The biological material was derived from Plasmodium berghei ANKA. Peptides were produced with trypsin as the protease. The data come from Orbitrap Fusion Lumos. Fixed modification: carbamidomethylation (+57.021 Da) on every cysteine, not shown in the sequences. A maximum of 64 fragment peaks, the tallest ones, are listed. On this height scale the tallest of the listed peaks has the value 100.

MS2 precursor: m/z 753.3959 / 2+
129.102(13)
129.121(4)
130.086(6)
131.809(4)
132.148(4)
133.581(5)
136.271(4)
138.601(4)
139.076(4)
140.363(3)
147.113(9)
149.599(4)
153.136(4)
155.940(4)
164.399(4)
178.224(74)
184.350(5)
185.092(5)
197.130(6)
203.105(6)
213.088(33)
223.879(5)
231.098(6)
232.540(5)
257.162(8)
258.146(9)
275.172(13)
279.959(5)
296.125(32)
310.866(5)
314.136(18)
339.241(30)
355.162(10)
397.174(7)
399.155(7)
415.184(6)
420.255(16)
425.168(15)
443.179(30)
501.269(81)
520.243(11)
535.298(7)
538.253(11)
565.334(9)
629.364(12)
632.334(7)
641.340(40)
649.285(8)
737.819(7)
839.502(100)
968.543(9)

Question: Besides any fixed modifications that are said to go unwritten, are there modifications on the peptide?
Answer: The answer is yes: cyclisation to pyroglutamate on the N-terminus.

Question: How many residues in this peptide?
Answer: Residue count: 13.

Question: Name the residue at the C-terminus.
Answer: Lysine [K].

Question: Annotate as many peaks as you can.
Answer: y1-H2O 129.102 | y1-NH3 130.086 | y1 147.113 | int PD-CO 185.092 | a2 197.130 | int TE-CO 203.105 | int PD 213.088 | int TE 231.098 | y2-H2O 257.162 | y2-NH3 258.146 | y2 275.172 | int PDT-H2O 296.125 | int PDT 314.136 | int PLK 339.241 | int PEQ 355.162 | y7++ 420.255 | int PDTE 443.179 | y4 501.269 | b5-H2O 520.243 | y9++ 535.298 | b5 538.253 | int PLKPE 565.334 | y5 629.364 | y11-H2O++ 632.334 | y11++ 641.340 | b6-H2O 649.285 | y7 839.502 | y8 968.543

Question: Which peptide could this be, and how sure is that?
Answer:
1. (pyro)-QLPDTEPLKPEQK (very strong)

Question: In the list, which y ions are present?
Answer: y1, y2, y4, y5, y7, y8, y9 and y11.

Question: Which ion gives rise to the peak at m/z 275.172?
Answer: The peak at m/z 275.172 is assigned to y2, which represents the last 2 residues (QK), charge 1+.

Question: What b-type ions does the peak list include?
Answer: b5.